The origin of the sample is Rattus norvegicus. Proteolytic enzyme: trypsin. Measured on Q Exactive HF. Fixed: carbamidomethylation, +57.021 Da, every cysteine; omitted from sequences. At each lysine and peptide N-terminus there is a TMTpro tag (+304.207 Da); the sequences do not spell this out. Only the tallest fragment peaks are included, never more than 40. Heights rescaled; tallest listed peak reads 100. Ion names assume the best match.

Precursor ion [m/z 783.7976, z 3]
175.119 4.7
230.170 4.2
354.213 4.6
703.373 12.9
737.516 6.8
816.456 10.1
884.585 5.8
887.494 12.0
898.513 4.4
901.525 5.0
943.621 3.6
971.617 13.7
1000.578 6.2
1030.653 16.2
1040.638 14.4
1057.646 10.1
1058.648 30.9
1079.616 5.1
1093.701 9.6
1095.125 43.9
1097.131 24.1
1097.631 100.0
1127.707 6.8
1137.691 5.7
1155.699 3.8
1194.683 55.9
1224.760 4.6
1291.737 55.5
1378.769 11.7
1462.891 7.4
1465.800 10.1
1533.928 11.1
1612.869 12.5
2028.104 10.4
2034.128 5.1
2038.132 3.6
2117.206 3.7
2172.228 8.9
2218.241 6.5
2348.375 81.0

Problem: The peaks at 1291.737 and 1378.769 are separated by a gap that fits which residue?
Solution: Gap: 87.032 | Match: serine (S) | Residue mass: 87.032

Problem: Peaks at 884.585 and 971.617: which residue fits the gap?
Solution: The residue mass of serine (S) is 87.032, which matches the gap of 87.032.

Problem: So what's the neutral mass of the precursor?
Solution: 2348.371 Da, obtained as 3 × (m/z − 1.00728).

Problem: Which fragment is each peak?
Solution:
| m/z | ion |
|---|---|
| 175.119 | y1 +R |
| 703.373 | y7 |
| 816.456 | y8 +I |
| 887.494 | y9 +A |
| 1000.578 | y10 +L |
| 1097.631 | y11 +P |
| 1194.683 | y12 +P |
| 1291.737 | y13 +P |
| 1378.769 | y14 +S |
| 1465.800 | y15 +S |
| 1612.869 | y16 +F |
| 737.516 | b1 +K |
| 884.585 | b2 +F |
| 971.617 | b3 +S |
| 1058.648 | b4 +S |
| 1155.699 | b5 +P |
| 1462.891 | b8 +PPL |
| 1533.928 | b9 +A |
| 354.213 | y3-NH3 |
| 1079.616 | y11-H2O |
| 1040.638 | b4-H2O |
| 1137.691 | b5-H2O |
| 943.621 | a3 |
| 1030.653 | a4 |
| 1127.707 | a5 |

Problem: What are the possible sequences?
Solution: {"KFSSPPPLAIGTSSPVR": "very high, 99%"}

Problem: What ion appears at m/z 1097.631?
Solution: What appears at m/z 1097.631 is y11, namely the last 11 residues (PLAIGTSSPVR), charge 1+.

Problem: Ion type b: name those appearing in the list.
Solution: b1, b2, b3, b4, b5, b8 and b9.